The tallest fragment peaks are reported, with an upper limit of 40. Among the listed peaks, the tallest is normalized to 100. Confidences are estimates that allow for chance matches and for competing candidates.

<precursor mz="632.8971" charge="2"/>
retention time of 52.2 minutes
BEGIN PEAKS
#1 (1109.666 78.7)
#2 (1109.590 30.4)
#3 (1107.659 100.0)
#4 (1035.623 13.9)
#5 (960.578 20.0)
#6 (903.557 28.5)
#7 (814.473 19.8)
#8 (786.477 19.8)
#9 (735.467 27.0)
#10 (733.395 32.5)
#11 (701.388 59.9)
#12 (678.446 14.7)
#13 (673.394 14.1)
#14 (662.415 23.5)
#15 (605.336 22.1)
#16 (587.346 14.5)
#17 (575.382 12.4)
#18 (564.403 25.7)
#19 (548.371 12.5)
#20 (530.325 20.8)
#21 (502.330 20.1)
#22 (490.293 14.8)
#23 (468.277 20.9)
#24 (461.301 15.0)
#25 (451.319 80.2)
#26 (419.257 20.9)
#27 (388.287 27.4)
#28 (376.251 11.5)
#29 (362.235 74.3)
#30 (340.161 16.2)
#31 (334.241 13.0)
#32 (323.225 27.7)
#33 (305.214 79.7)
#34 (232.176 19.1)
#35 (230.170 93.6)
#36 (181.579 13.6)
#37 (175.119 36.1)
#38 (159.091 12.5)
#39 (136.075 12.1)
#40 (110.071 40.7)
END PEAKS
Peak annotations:
451.319,y1 +K[+304.2071]
564.403,y2 +L
678.446,y3 +N
735.467,y4 +G
903.557,y6 +PA
362.235,b1 +[+304.2071]-G
530.325,b3 +PA
587.346,b4 +G
701.388,b5 +N
814.473,b6 +L
334.241,a1
502.330,a3
673.394,a5
786.477,a6
340.161,int. PAGN
305.214,cleaved tag
Assignment: [+304.2071]-GPAGNLK[+304.2071] (confident, 99%)
Monoisotopic mass: 1263.7796 Da
Explained intensity: 43%
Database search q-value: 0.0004
Protein match: Ubiquitin carboxyl-terminal hydrolase 47 (Usp47, Q8BY87)
Organism: Mus musculus
Measured neutral mass: 1263.780 Da

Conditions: Species of origin: Mus musculus. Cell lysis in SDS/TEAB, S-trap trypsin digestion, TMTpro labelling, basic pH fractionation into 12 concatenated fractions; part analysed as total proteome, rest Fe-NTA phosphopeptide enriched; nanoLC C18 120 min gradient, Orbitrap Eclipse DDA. Conditions of this sample: material: chondrocytes; extract: total protein (unenriched); fraction: 11. Peptides were produced with trypsin as the protease.